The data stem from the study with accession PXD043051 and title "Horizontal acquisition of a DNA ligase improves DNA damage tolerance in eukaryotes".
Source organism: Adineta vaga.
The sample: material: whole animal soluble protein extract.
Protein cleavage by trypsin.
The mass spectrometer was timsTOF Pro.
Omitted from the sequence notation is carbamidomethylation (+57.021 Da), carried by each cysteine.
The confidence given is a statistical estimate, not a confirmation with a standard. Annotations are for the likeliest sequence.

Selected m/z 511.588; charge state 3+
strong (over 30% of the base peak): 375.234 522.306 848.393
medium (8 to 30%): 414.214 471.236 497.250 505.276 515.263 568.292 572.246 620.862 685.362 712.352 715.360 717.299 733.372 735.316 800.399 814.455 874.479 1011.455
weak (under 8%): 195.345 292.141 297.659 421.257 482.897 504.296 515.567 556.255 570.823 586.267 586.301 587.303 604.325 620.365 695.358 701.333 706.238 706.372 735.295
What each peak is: y3 at 375.234 | b3 at 414.214 | b4-H2O at 497.250 | y4-H2O at 504.296 | y4-NH3 at 505.276 | b4 at 515.263 | y4 at 522.306 | b5-H2O at 568.292 | b5 at 586.301 | y5 at 685.362 | y11-H2O++ at 701.333 | b6-H2O at 715.360 | b6 at 733.372 | y6 at 800.399 | b7 at 848.393 | b8 at 1011.455
Top candidate: IYHTAFDYFTVR
How sure: 99%
Chemical formula: C74H101N17O19
Calculated monoisotopic mass: 1531.7460 Da
Bond coverage: 7 of 11
Neutral mass: 1531.742 Da
Residues whose order the peaks leave open: I1-H3, T10-R12